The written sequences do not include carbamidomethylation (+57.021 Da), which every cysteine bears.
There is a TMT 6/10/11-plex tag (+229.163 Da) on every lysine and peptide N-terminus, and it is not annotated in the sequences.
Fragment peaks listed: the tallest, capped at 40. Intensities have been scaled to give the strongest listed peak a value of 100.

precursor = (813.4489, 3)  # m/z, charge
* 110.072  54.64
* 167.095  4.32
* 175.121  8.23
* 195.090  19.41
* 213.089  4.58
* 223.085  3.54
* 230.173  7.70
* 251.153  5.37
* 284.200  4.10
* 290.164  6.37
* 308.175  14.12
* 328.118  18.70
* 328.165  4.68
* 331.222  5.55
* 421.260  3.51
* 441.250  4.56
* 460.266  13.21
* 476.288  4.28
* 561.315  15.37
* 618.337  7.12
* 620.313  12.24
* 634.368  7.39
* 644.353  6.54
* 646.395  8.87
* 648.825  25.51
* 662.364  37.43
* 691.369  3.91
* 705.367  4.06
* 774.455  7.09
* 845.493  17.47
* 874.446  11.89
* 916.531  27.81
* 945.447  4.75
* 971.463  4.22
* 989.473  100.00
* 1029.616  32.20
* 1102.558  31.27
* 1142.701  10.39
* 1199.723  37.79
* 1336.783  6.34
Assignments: 110.072 imm. H | 167.095 int HG-28 | 175.121 y1 | 195.090 int HG | 213.089 int PD | 230.173 tag ion | 251.153 int IH | 284.200 int GIL | 308.175 int IHG | 328.118 int PDD | 328.165 int AAQG | 331.222 b1 | 421.260 int IHGI | 460.266 b2 | 476.288 y4 | 561.315 b3 | 620.313 b9^2 | 634.368 a4 | 644.353 b4-18 | 646.395 y6 | 648.825 b10^2 | 662.364 b4 | 705.367 b11^2 | 774.455 y7 | 845.493 y8 | 874.446 b6 | 916.531 y9 | 971.463 b7-18 | 989.473 b7 | 1029.616 y10 | 1102.558 b8 | 1142.701 y11 | 1199.723 y12 | 1336.783 y13
Likeliest peptide: TETTPDDIHGILAAQGILTSR
Confidence: near certain, 99%
PTMs: only the fixed ones
Monoisotopic mass: 2437.3016 Da
Share of listed intensity explained: 95%
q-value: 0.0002
Neutral mass: 2437.325 Da
Order not fixed by the main ion series: P5-D6, G16-I17, L18-S20

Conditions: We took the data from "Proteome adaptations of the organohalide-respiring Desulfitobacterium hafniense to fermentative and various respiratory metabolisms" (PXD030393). This one is from Desulfitobacterium hafniense DCB-2. Conditions of this sample: strain: DCB-2; material: cells; extract: OFF-Gel peptide fraction; fraction: 02. Protease: trypsin. How were the spectra acquired? On Orbitrap Fusion Lumos, using HCD.